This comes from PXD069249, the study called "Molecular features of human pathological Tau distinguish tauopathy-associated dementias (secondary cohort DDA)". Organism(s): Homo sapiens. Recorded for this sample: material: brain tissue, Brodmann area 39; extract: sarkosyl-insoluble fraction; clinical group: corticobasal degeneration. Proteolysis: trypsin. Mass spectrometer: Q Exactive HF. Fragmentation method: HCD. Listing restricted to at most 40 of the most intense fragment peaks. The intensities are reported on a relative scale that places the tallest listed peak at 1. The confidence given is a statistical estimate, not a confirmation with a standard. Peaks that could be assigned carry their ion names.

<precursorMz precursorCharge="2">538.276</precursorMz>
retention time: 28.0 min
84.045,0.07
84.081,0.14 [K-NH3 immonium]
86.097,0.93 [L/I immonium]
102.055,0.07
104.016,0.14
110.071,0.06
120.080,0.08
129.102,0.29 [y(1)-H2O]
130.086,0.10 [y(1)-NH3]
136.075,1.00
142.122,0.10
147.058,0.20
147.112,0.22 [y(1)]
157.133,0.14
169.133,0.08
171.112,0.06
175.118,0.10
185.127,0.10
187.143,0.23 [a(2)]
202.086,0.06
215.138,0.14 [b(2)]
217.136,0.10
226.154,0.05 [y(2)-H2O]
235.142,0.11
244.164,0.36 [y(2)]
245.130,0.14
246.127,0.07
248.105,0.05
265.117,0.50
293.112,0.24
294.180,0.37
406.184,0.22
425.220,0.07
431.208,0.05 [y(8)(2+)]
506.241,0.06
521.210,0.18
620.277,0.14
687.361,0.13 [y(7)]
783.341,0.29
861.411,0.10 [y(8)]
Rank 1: ITC[+71.0371]SGDALPK - fairly confident
PTMs: propionamide on C3
Monoisotopic mass: 1074.5379 Da
Explained intensity: 36%
Backbone bonds with an ion: 4 of 9
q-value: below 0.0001